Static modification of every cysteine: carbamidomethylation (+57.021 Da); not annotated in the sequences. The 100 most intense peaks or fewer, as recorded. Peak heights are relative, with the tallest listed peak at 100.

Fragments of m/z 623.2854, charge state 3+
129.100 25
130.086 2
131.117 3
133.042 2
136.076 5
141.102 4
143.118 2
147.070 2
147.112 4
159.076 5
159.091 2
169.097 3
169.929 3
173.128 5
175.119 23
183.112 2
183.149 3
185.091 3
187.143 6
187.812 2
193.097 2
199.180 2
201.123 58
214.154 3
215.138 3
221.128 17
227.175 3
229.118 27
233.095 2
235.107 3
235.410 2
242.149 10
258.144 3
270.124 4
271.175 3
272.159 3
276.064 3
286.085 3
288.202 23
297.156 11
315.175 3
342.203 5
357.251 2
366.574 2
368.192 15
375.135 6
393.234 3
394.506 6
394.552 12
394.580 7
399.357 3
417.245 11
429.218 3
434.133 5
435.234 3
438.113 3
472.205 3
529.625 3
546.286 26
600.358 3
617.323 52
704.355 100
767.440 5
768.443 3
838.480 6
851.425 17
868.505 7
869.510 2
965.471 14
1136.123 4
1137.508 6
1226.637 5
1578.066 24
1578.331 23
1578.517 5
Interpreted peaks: 159.08 internal-SA, 175.12 y1, 199.18 internal-LL-CO, 201.12 a2, 214.15 internal-LQ-CO, 227.18 internal-LL, 229.12 b2, 235.11 internal-FS, 242.15 internal-LQ, 271.18 y2-NH3, 288.20 y2, 342.20 b3, 417.25 y3, 434.13 internal-NM(ox)GD, 546.29 y4, 617.32 y5, 704.36 y6, 851.43 y7, 965.47 y8, 1137.51 y10
Peptide call: DLLQNM(ox)GDNFSAEEIR - 99%
Modified residues: oxidation on M6
Chemical formula: C77H122N22O30S
Intensity explained: 57%
Backbone bonds with an ion: 11 of 15
Protein: Myosin regulatory light chain, putative (G4LUD9)
Residues: 156-171
Neutral mass: 1866.834 Da
Residues the ladder does not order: D1-L2, Q4-M6, G7-D8

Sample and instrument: Organism of origin: Schistosoma mansoni. Recorded for this sample: material: esophageal fragment of adult worm; time: adult, 45 days after mouse infection. Cleavage enzyme: trypsin. The measurements were made on Q Exactive HF.